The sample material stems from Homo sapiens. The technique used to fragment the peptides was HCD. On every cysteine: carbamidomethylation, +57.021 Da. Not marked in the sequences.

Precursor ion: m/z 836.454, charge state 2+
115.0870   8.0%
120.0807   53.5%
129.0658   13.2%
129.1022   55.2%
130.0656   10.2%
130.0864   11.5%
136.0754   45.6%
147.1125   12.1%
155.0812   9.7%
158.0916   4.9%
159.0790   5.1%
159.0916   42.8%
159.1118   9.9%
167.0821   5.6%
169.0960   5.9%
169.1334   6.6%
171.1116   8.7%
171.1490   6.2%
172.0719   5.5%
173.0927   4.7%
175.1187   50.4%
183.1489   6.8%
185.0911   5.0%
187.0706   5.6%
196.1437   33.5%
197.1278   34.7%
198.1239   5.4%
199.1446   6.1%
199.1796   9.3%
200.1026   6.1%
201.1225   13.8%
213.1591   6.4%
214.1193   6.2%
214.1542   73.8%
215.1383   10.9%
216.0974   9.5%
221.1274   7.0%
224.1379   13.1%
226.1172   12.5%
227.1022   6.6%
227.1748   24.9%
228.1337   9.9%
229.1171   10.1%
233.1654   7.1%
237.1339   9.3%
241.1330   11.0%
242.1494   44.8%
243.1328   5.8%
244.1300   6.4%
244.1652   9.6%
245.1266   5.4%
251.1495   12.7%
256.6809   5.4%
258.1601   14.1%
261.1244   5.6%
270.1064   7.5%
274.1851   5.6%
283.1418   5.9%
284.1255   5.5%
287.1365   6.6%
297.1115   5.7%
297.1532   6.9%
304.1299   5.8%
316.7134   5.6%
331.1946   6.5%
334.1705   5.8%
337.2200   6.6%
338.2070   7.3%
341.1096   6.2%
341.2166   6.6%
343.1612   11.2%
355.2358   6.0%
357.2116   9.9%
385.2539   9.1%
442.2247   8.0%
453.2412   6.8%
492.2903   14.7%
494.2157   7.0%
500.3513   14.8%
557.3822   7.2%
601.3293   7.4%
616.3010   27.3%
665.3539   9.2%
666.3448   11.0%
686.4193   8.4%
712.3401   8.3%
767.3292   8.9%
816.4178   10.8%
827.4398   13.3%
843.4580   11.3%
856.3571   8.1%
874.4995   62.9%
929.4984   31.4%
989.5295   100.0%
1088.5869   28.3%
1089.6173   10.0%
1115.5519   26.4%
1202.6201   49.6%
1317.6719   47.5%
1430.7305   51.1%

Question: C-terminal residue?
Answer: R (arginine).

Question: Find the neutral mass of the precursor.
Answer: It is 1670.893 Da, since (m/z − 1.00728) × 2 gives that value.

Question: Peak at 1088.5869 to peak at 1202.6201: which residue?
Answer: Observed difference: 114.0332. Matching residue: asparagine (N). Residue mass: 114.0429.

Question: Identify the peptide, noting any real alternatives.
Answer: QILDNVDSTGELIVR (90%)

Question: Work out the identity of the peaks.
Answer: y1-NH3 = 158.0916, y1 = 175.1187, a2 = 214.1542, b2-H2O = 224.1379, b2 = 242.1494, y2 = 274.1851, b3-H2O = 337.2200, b3-NH3 = 338.2070, LDN internal = 343.1612, b3 = 355.2358, b4-NH3 = 453.2412, y4 = 500.3513, b6-H2O = 665.3539, b6-NH3 = 666.3448, y6 = 686.4193, prec-H2O++ = 827.4398, y8 = 874.4995, y9 = 989.5295, y10 = 1088.5869, y11 = 1202.6201, y12 = 1317.6719, y13 = 1430.7305

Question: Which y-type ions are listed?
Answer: y1, y2, y4, y6, y8, y9, y10, y11, y12 and y13.